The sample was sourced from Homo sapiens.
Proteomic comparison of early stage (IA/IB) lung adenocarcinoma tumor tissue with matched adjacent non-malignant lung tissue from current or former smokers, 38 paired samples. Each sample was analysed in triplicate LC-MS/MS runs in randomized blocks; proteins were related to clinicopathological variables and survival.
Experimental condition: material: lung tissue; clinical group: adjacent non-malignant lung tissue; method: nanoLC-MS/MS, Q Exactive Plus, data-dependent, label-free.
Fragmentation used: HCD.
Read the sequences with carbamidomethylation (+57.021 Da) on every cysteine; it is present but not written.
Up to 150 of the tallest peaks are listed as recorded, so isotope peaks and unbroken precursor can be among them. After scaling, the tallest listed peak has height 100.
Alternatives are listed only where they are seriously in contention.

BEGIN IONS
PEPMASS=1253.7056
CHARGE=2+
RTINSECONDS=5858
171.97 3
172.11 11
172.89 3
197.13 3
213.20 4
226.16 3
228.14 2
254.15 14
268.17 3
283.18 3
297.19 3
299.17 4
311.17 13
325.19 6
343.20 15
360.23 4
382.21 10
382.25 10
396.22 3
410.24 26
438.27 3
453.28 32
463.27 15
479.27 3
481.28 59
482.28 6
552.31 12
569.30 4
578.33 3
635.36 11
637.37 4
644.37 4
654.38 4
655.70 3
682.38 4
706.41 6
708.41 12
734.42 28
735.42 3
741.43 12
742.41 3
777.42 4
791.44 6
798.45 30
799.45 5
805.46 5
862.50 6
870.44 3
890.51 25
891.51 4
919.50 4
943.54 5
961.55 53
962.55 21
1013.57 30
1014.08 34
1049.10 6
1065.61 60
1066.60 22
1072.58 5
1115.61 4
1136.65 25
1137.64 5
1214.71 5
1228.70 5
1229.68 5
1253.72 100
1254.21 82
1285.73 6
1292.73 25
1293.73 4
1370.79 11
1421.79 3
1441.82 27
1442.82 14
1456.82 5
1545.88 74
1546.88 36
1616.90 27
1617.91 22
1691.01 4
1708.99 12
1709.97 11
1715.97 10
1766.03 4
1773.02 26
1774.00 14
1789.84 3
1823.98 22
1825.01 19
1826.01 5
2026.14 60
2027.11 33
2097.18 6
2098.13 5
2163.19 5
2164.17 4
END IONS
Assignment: PGVGVAPGVGVAPGVGVAPGIGPGGVAAAAK - 99%
Precursor mass error: -4.0 ppm | Explained intensity: 82% | Backbone bonds with an ion: 18 of 30 | Protein: Elastin (ELN, P15502) | Position in protein: 528-558 | Protein's organism: Homo sapiens | Precursor neutral mass: 2505.397 Da
Assigned peaks: 1253.72 precursor^2; 1254.21 precursor^2 13C; 1545.88 y19; 2026.14 y25; 1065.61 y13; 481.28 b6; 961.55 b12; 1546.88 y19 13C; 1014.08 y25^2 13C; 453.28 a6; 798.45 y10; 1013.57 y25^2; 734.42 b9; 1616.90 y20; 1441.82 b18; 410.24 b5; 1773.02 y22; 890.51 b11; 1136.65 y14; 1292.73 y16; 1617.91 y20 13C; 1066.60 y13 13C; 962.55 b12 13C; 463.27 b6-18; 343.20 y4-17; 254.15 b3; 1442.82 b18 13C; 311.17 b4; 741.43 y9; 1708.99 b21; 635.36 b8; 1370.79 b17; 1715.97 y21; 382.21 internal PGGVA; 382.25 a5; 482.28 b6 13C; 325.19 internal GVAP; 791.44 b10; 1049.10 y26^2; 2097.18 y26; 1214.71 b15; 1137.64 y14 13C; 799.45 y10 13C; 943.54 b12-18; 1115.61 b14; 644.37 y8; 1293.73 y16 13C; 360.23 y4; 891.51 b11 13C; 1766.03 b22; 299.17 internal GVAA; 226.16 a3; 283.18 a4; 268.17 internal VAP; 735.42 b9 13C; 578.33 b7; 228.14 internal GVA